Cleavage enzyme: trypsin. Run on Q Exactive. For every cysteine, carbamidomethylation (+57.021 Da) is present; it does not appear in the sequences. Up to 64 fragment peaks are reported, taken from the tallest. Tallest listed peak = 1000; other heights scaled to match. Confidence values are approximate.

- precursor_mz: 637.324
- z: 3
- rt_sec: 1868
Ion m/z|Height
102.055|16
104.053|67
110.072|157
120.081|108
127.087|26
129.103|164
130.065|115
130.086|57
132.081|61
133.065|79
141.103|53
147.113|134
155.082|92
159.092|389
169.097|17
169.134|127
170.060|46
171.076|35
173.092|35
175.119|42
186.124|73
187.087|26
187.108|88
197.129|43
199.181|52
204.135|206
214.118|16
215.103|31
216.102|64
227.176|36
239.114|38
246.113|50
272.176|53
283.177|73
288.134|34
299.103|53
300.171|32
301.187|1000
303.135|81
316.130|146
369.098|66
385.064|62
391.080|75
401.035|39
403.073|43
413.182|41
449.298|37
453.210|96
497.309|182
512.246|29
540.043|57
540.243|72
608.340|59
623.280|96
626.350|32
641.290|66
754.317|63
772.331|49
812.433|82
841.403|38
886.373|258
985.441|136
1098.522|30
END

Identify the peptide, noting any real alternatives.
DVTHSTMNVLWEPVPGK
Probability: 99%

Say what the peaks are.
immonium E 102.055
immonium M 104.053
immonium H 110.072
PG-CO internal 127.087
y1-H2O 129.103
y1-NH3 130.086
y1 147.113
PG internal 155.082
immonium W 159.092
PV-CO internal 169.134
y2-H2O 186.124
a2 187.108
PV internal 197.129
y2 204.135
NV internal 214.118
b2 215.103
TH internal 239.114
LW-CO internal 272.176
y3-H2O 283.177
WE-CO internal 288.134
LW internal 300.171
y3 301.187
WE internal 316.130
WEP internal 413.182
b4 453.210
y5 497.309
a5 512.246
b5 540.243
y6-H2O 608.340
b6-H2O 623.280
y6 626.350
b6 641.290
b7-H2O 754.317
b7 772.331
y7 812.433
b8 886.373
b9 985.441
b10 1098.522